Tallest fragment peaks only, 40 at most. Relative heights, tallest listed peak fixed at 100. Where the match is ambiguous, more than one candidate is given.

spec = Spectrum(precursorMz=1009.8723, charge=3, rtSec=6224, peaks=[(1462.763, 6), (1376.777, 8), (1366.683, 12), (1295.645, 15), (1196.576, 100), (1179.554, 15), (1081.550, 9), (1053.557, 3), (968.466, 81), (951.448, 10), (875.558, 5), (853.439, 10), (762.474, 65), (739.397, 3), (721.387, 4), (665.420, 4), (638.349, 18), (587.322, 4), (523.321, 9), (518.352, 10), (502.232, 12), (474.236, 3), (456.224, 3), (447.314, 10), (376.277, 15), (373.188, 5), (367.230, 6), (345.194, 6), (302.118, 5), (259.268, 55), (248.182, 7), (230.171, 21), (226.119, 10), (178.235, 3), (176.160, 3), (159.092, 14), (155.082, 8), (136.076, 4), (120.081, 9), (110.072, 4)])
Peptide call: [TMT6plex]-HGVDTNDIDVAWVPGAFEIPFAAK[TMT6plex] 85%; or [TMT6plex]-HGVESNDIDVAWVPGAFEIPFAAK[TMT6plex] 15%
PTMs: a TMT 6/10/11-plex tag on the N-terminus and a TMT 6/10/11-plex tag on K24
Calculated mass: 3026.5908 Da
Explained intensity: 83%
Backbone bonds with an ion: 17 of 23
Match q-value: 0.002
Protein: 6,7-dimethyl-8-ribityllumazine synthase (ribH, P11998)
Neutral mass: 3026.595 Da
Peak identities (top candidate): 1196.576 [b9]; 968.466 [b7]; 762.474 [y5]; 230.171 [intact tag]; 638.349 [b4]; 376.277 [y1]; 1179.554 [b9-NH3]; 1295.645 [b10]; 159.092 [immonium W]; 502.232 [int PGAFE]; 1366.683 [b11]; 226.119 [int PGA]; 447.314 [y2]; 951.448 [b7-NH3]; 853.439 [b6]; 518.352 [y3]; 1081.550 [b8]; 120.081 [immonium F]; 523.321 [b3]; 1376.777 [y11]; 155.082 [int PG]; 367.230 [b1]; 875.558 [y6]; 373.188 [int PGAF]; 665.420 [y4]; 721.387 [b5-H2O]; 110.072 [immonium H]; 1053.557 [a8]; 739.397 [b5]

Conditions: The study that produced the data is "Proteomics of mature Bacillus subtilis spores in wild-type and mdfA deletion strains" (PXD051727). Taxon: Bacillus subtilis PY79. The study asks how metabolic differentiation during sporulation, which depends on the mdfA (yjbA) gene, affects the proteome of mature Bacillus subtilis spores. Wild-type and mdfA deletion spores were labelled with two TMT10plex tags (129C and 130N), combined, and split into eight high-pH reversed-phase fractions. Recorded for this sample: strain: PY79; material: mature spores; extract: high pH reversed-phase peptide fraction; fraction: 5. The proteins were cleaved with trypsin. For these measurements the instrument was Orbitrap Fusion.